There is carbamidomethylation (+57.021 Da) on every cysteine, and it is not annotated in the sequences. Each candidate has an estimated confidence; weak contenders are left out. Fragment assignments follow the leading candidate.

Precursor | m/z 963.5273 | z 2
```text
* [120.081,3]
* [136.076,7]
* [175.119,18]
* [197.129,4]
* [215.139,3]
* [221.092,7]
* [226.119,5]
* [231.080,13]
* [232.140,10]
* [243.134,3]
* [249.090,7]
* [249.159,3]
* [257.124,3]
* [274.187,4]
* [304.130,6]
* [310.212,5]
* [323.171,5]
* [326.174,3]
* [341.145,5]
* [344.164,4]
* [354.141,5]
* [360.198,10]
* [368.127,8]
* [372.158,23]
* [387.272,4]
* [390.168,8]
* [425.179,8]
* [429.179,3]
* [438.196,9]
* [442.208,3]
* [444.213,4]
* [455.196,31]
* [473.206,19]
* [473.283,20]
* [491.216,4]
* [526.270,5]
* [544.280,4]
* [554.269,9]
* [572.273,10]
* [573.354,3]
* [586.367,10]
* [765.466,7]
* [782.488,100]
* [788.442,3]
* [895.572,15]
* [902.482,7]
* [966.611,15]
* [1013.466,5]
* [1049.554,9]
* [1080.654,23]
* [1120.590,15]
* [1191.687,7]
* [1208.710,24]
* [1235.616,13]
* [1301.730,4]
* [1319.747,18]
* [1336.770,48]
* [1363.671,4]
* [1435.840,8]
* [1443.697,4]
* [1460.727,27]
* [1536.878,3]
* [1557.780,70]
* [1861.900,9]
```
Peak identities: 175.119 y1; 197.129 internal-PV; 215.139 a2; 231.080 internal-M[+15.9949]T-H2O; 232.140 y2; 243.134 b2; 249.090 internal-M[+15.9949]T; 257.124 internal-QQ; 310.212 internal-IPV; 326.174 b3-CH4SO; 360.198 y3; 372.158 b3-H2O; 390.168 b3; 473.206 b4-H2O; 473.283 y4; 491.216 b4; 572.273 b5-H2O; 586.367 y5; 765.466 y7-NH3; 782.488 y7; 895.572 y8; 966.611 y9; 1013.466 b9-H2O; 1080.654 y10; 1191.687 y11-NH3; 1208.710 y11; 1319.747 y12-NH3; 1336.770 y12; 1435.840 y13; 1536.878 y14
Best hit: ELM[+15.9949]TVQQNAIPVILQGR
Confidence in the match: 0.99
Also possible: n/a
Mods: oxidation on M3
Formula: C83H144N24O26S
Precursor error: -0.2 ppm
Share of listed intensity explained: 59%
Bonds covered: 14 of 16
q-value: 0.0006
Order not shown by the fragments: E1-L2, P11-V12

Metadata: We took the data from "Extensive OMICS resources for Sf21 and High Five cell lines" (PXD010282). The study's record names Spodoptera frugiperda and Trichoplusia ni. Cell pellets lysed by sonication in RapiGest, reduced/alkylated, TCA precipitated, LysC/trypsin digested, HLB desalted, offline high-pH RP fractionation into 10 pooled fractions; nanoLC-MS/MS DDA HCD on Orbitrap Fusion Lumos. Recorded for this sample: strain: Sf21; material: cells; extract: tryptic peptides, high pH reversed-phase prefractionated; method: MaxQuant Andromeda peak list, HCD FTMS. The protease used was trypsin. The software merged each recognised isotope cluster into one peak at charge 1.